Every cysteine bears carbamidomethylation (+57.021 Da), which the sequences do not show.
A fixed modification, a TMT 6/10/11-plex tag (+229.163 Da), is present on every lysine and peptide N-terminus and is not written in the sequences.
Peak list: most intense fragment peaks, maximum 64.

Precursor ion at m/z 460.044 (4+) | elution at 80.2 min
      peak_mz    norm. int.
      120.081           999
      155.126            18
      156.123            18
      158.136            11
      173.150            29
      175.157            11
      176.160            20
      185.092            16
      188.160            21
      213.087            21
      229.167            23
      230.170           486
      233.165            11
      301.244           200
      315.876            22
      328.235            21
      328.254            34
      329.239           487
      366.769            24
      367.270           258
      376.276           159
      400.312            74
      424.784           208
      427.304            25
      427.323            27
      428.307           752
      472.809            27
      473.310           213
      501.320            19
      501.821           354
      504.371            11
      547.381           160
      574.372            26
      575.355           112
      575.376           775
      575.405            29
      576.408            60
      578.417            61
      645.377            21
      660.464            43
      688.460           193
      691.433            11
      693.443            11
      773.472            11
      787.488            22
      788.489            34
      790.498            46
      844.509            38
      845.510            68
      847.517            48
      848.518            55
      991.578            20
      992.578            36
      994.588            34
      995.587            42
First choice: VVFIFGPDKK - 0.99
Elemental formula: C81[13C]12H148N15[15N]3O19
Bond coverage: 9 of 9
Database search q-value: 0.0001
From protein: Peroxiredoxin-6 (Prdx6, O08709)
Protein positions: 133-142
Organism: Mus musculus
Order taken from the database: none
Identified fragments:
* 376.276 = y1+
* 367.270 = y2++
* 424.784 = y3++
* 473.310 = y4++
* 315.876 = y4+++
* 501.821 = y5++
* 575.355 = y6++
* 329.239 = b1+
* 428.307 = b2+
* 575.376 = b3+
* 688.460 = b4+
* 301.244 = a1+
* 400.312 = a2+
* 547.381 = a3+
* 660.464 = a4+
* 185.092 = internal-PD-CO
* 213.087 = internal-PD
* 120.081 = imm(F)
* 230.170 = tag ion

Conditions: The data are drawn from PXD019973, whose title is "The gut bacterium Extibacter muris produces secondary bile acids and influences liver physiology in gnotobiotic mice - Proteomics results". Species of origin: Mus musculus. Experimental condition: material: liver. For digestion, trypsin was used. MS instrument: Q Exactive HF.